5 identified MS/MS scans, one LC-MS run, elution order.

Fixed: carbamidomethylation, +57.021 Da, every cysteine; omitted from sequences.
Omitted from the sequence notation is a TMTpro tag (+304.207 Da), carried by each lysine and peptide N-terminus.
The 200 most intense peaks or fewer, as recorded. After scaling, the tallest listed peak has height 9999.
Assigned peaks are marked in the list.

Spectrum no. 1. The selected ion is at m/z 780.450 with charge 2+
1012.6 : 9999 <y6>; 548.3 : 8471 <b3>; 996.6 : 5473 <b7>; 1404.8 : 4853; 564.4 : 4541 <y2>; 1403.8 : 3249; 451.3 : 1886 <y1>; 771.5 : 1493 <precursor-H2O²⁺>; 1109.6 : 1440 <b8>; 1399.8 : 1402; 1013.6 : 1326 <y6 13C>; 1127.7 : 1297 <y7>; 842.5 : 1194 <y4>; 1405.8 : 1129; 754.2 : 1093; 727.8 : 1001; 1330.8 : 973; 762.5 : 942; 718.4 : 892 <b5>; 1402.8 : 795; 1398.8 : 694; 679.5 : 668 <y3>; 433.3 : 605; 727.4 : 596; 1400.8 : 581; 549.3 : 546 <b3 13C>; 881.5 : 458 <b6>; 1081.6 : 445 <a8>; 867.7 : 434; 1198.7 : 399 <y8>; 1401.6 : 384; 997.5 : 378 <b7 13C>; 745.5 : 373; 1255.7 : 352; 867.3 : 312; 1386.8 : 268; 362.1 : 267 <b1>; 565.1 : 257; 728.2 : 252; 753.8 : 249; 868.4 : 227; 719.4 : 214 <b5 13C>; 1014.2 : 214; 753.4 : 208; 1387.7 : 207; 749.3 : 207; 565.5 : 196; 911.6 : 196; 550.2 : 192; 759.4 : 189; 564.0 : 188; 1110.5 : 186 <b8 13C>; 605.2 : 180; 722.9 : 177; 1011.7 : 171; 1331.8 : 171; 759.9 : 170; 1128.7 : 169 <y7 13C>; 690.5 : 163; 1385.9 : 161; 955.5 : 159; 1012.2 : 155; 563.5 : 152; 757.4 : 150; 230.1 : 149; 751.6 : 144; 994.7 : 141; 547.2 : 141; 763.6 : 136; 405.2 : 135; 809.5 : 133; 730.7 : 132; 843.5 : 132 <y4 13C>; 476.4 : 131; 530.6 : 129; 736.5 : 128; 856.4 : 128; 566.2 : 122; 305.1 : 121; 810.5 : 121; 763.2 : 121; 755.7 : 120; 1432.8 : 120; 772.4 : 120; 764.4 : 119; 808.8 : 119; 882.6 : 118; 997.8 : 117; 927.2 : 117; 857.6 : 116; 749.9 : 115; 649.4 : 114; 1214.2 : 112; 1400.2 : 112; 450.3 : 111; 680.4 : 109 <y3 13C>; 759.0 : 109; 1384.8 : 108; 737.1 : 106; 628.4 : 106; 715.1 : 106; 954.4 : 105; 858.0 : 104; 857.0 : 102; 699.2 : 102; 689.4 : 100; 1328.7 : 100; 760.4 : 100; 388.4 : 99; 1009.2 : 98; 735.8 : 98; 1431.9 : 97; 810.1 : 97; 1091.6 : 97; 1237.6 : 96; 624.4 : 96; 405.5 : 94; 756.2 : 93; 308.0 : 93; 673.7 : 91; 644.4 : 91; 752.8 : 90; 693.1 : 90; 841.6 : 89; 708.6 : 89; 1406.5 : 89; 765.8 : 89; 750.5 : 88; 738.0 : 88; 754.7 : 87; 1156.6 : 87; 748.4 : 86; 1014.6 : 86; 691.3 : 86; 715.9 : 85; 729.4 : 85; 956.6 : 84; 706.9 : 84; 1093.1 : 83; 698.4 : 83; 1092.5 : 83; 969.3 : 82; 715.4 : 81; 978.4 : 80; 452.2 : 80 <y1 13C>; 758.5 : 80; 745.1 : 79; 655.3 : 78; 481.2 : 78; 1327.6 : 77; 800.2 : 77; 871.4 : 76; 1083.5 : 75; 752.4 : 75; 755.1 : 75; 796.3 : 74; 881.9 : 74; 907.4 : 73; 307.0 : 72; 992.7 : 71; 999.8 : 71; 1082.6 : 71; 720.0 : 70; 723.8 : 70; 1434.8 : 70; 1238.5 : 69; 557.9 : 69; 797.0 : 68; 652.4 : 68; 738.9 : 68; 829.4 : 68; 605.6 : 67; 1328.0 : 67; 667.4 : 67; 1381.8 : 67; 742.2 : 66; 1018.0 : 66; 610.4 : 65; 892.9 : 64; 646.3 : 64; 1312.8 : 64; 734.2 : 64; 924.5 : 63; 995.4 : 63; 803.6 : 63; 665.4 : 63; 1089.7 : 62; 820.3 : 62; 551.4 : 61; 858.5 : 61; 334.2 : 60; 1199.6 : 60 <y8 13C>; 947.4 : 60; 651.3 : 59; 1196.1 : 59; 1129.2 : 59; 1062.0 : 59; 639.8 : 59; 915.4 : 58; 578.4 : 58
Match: GAN(+0.98)GIYDIK - very high, 99%
Molecular formula: C58[13C]14H116N12[15N]4O21
Calculated monoisotopic mass: 1558.8852 Da
Source protein: Putative secreted protein (KY5_0950c, A0A291Q380)
Species: Streptomyces formicae
Observed mass: 1558.885 Da

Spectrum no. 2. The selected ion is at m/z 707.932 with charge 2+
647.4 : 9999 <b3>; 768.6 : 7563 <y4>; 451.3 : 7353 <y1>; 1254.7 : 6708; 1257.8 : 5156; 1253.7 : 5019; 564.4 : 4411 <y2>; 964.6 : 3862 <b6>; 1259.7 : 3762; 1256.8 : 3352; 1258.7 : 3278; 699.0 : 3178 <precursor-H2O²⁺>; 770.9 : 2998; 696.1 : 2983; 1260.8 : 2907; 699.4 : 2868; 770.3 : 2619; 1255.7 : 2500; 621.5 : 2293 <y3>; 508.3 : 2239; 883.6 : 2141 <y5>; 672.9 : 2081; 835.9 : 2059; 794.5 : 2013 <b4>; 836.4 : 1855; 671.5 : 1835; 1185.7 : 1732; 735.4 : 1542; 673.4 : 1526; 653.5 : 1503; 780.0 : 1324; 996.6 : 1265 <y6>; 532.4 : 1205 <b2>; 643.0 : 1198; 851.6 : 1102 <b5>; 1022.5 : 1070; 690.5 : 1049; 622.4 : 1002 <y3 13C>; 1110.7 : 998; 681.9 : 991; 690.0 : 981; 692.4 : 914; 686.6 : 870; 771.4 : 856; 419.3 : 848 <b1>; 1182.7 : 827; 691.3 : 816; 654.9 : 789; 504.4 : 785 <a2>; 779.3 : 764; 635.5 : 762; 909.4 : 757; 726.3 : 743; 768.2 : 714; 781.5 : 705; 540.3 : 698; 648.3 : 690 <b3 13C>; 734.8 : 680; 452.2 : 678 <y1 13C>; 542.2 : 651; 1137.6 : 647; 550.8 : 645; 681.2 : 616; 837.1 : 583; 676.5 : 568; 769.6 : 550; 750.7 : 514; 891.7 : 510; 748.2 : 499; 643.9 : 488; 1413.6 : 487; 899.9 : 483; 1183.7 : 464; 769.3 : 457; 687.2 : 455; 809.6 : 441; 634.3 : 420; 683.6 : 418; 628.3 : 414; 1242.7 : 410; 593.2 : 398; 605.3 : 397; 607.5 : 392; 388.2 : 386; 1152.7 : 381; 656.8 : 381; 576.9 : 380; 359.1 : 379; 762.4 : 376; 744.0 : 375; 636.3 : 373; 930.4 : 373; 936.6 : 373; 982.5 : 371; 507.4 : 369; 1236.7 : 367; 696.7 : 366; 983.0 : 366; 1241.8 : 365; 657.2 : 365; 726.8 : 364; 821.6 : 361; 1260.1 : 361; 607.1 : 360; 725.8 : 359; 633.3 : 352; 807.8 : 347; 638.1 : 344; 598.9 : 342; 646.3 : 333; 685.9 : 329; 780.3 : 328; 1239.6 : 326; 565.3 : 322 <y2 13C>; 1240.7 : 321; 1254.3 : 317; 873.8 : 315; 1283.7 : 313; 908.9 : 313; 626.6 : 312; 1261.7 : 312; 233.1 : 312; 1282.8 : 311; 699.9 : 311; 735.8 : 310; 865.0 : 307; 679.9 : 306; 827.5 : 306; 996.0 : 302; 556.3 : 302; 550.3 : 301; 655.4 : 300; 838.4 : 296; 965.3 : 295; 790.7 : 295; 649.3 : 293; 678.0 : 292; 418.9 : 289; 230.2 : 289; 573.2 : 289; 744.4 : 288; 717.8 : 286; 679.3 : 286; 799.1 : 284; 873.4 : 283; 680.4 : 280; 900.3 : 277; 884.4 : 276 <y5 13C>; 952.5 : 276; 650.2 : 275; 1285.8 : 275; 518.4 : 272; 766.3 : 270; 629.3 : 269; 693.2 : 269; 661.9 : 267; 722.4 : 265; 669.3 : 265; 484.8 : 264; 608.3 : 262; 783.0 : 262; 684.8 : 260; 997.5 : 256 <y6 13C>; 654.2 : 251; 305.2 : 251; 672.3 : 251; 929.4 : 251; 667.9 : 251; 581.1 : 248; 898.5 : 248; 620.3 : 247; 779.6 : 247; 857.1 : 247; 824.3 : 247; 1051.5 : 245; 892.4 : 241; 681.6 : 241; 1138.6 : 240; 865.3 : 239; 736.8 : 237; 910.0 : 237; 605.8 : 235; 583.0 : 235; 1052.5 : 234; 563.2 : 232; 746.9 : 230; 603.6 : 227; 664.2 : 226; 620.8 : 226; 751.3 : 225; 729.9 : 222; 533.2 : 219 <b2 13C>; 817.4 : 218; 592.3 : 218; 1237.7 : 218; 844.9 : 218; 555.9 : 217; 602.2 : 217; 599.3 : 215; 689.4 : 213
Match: NLDFGLK - very high, 99%
Molecular formula: C53[13C]14H109N11[15N]4O17
Calculated monoisotopic mass: 1413.8477 Da
Source protein: Aminopeptidase N (KY5_7107c, A0A291QL00)
Species: Streptomyces formicae
Observed mass: 1413.849 Da
Specificity: one end was not made by the enzyme

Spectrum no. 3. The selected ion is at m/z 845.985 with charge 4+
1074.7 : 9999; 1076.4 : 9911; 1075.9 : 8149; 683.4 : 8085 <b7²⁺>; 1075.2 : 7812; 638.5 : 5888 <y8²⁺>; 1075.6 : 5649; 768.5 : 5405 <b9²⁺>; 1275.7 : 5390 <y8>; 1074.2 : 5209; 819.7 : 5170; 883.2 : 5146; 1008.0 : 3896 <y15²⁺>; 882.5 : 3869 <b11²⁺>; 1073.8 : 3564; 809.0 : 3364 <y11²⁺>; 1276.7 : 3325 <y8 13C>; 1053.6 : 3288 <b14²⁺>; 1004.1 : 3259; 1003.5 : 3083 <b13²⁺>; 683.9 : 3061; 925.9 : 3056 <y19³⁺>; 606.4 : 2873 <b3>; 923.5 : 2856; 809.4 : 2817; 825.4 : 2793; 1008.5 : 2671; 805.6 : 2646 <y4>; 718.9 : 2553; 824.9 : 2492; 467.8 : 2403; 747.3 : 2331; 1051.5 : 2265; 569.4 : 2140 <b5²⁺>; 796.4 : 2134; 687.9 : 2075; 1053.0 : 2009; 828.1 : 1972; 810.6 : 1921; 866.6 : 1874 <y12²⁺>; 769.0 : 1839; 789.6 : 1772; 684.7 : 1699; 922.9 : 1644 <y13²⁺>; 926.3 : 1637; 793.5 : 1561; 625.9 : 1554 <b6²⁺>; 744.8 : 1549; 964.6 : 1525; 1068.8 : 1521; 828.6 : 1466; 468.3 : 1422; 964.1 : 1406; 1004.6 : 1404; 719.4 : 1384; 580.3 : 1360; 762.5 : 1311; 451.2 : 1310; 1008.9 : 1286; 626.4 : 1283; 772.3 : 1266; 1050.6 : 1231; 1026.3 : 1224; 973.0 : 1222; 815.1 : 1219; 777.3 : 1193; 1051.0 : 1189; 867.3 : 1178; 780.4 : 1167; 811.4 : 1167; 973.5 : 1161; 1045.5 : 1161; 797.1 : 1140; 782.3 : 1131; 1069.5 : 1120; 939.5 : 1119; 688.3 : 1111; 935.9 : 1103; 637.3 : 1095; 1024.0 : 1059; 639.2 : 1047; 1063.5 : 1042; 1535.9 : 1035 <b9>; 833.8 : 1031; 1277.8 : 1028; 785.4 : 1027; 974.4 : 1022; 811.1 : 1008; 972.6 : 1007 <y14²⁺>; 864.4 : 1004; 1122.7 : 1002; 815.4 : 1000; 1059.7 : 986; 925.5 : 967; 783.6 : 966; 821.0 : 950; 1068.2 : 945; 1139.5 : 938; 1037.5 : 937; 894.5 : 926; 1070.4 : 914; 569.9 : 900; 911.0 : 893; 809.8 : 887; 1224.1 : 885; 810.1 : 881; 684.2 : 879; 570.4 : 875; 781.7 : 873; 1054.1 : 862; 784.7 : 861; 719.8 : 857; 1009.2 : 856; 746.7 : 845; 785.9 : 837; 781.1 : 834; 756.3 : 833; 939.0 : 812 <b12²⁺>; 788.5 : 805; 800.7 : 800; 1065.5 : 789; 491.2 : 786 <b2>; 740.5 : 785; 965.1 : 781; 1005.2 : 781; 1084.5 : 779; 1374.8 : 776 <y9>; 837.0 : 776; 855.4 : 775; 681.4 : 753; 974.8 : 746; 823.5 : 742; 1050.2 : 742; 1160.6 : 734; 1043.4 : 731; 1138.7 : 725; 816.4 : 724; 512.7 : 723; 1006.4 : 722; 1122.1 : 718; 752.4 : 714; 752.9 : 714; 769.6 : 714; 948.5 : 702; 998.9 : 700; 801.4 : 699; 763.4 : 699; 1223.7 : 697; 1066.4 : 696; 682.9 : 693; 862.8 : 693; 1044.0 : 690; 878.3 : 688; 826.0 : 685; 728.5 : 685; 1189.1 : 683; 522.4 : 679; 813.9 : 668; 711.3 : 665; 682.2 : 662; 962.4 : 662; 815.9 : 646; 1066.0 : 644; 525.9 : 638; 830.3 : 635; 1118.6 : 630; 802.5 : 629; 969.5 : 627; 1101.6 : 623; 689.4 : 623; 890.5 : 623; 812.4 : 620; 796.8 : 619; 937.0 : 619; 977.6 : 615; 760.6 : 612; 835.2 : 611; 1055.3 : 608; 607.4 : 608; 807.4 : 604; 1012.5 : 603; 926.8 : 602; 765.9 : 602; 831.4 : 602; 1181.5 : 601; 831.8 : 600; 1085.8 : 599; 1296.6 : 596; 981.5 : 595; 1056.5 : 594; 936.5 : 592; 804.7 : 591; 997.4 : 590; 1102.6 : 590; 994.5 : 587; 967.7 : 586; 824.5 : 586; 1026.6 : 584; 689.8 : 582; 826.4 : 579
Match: ADDVKLDAVLDLEVPEDEVVKR picked at isotope +1 - very high, 99%
Molecular formula: C131[13C]21H254N30[15N]6O48
Calculated monoisotopic mass: 3378.9068 Da
Source protein: Adenylate kinase (adk, A0A291QEC6)
Species: Streptomyces formicae
Observed mass: 3379.911 Da (M+1 peak)

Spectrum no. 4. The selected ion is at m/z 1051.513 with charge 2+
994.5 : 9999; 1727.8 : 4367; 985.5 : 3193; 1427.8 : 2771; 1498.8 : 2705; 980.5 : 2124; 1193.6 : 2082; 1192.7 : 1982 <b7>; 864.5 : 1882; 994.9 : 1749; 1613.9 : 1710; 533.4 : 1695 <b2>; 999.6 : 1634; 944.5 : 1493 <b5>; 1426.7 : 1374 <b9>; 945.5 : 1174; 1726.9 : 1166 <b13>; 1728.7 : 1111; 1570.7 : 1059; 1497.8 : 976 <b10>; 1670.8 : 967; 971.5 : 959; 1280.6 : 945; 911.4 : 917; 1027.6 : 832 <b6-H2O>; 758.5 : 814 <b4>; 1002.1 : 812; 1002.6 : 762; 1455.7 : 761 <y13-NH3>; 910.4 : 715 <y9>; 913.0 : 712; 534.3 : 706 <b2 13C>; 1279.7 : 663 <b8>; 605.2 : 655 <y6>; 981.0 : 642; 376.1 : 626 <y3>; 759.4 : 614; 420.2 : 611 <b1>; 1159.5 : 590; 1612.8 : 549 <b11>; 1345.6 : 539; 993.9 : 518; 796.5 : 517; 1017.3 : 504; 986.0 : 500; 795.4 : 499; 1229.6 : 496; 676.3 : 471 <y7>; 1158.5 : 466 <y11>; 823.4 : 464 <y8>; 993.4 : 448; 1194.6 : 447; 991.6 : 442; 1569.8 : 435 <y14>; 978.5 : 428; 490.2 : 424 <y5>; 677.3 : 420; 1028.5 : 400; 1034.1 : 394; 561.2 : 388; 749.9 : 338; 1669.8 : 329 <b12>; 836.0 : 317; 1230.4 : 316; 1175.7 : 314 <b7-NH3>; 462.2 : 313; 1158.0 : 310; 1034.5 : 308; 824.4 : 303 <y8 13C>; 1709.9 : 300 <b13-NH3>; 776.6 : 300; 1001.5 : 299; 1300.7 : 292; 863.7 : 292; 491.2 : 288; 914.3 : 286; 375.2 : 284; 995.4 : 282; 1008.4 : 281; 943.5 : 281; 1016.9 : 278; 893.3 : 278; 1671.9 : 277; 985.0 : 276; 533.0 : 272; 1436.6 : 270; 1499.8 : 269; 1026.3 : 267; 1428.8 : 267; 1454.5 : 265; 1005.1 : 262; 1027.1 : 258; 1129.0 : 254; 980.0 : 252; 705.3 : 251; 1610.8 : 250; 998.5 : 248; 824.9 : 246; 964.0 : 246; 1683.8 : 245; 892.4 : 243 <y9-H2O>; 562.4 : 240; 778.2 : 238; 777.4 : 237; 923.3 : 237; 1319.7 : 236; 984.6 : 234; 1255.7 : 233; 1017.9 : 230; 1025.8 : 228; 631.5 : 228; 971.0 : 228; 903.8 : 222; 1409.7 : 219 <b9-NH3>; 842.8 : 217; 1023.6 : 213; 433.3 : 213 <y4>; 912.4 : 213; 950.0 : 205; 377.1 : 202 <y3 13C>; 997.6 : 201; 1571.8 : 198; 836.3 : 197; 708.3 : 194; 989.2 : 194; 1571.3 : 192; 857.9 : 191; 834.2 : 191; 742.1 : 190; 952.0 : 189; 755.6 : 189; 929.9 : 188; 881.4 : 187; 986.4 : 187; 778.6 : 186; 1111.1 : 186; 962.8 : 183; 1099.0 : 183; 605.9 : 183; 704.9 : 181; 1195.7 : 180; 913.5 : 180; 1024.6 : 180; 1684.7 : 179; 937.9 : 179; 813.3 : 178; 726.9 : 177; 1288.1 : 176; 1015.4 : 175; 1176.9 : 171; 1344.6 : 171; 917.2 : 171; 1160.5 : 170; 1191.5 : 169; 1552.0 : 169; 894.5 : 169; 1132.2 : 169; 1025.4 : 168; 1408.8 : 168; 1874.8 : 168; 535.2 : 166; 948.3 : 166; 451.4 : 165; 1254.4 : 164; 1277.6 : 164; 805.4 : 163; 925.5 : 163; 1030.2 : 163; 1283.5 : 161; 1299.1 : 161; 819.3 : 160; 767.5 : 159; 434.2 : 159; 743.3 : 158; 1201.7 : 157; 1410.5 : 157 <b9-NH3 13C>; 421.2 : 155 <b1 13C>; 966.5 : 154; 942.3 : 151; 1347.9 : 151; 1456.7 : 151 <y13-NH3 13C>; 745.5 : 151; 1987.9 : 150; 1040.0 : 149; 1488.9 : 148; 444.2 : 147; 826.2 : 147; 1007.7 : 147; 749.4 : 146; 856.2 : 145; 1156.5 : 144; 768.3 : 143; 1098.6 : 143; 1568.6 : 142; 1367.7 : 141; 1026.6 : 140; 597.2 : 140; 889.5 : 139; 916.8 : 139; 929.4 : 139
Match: DLPQWTFSFADGGPYP - very high, 99%
Molecular formula: C94[13C]7H137N19[15N]2O28
Calculated monoisotopic mass: 2101.0117 Da
Source protein: FAD-binding protein (KY5_6674, A0A291QJE3)
Species: Streptomyces formicae
Observed mass: 2101.011 Da
Specificity: one end was not made by the enzyme

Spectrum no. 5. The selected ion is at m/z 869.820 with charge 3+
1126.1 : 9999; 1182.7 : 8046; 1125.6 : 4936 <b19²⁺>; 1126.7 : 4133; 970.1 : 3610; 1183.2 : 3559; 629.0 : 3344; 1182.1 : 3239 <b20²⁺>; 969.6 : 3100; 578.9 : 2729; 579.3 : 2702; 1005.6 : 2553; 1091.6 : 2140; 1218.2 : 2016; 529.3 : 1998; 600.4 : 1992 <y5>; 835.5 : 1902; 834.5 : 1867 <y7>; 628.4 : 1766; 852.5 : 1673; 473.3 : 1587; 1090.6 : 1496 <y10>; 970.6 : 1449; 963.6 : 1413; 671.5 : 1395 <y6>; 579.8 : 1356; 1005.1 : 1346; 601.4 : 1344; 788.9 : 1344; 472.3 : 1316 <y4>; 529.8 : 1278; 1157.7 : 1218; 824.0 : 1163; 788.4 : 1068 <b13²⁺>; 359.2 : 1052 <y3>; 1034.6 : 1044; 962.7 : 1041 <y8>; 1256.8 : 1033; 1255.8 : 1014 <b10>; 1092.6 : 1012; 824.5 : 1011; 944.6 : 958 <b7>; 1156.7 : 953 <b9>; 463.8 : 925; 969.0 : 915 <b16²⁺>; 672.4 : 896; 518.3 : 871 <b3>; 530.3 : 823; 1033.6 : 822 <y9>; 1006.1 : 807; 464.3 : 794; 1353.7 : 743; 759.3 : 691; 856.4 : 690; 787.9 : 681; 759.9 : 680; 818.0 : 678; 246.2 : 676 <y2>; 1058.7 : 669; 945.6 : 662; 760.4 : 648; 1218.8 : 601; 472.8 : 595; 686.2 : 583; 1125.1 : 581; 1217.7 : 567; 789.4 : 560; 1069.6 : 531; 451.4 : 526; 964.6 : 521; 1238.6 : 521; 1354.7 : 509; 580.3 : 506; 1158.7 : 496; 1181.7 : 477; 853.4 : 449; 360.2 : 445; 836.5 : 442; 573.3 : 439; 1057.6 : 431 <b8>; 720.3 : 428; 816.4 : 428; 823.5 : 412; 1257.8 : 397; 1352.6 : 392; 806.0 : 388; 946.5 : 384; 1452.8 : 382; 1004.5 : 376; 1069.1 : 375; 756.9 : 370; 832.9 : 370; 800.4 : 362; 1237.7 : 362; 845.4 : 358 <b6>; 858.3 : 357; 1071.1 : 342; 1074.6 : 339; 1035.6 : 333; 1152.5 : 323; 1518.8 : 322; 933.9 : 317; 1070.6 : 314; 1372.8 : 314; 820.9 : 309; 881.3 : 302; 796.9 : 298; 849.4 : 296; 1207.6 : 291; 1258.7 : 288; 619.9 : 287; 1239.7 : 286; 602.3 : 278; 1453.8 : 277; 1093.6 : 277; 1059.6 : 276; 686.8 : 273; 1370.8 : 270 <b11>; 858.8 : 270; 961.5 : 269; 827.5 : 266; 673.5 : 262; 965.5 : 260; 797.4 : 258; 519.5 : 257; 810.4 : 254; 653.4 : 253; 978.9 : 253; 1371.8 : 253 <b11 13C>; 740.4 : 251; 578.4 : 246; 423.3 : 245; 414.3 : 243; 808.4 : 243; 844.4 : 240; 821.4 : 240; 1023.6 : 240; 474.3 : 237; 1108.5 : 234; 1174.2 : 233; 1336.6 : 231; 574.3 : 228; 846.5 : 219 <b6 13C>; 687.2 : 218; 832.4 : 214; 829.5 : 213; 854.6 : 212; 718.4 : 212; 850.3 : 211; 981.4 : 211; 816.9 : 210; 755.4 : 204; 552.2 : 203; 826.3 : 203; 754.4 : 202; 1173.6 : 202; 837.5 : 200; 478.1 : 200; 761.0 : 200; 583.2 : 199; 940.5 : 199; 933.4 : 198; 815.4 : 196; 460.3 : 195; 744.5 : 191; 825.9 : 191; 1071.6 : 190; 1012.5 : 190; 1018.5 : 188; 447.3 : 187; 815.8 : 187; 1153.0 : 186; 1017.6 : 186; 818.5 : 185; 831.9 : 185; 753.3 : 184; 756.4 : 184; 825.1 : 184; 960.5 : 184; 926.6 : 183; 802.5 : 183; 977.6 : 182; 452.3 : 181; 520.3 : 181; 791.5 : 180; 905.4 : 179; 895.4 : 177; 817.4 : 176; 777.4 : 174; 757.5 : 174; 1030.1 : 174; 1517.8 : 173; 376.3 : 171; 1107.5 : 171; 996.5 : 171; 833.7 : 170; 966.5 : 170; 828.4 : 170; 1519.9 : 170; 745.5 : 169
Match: AAAPETVLVVDFGAQYAQLIAR - high, 90%
Molecular formula: C113[13C]7H192N28[15N]2O34
Calculated monoisotopic mass: 2606.4393 Da
Source protein: GMP synthase [glutamine-hydrolyzing] (guaA, A0A291QE45)
Species: Streptomyces formicae
Observed mass: 2606.438 Da
Specificity: one end was not made by the enzyme

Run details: The sample material stems from Streptomyces formicae. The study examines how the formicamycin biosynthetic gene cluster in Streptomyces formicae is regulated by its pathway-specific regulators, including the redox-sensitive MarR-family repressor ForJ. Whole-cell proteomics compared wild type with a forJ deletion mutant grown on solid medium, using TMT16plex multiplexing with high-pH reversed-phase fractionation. Digestion was done with trypsin. Peptides were fragmented with CID and the spectra were recorded on Orbitrap Eclipse. Fragments were measured at unit resolution, so match them within 0.5 m/z.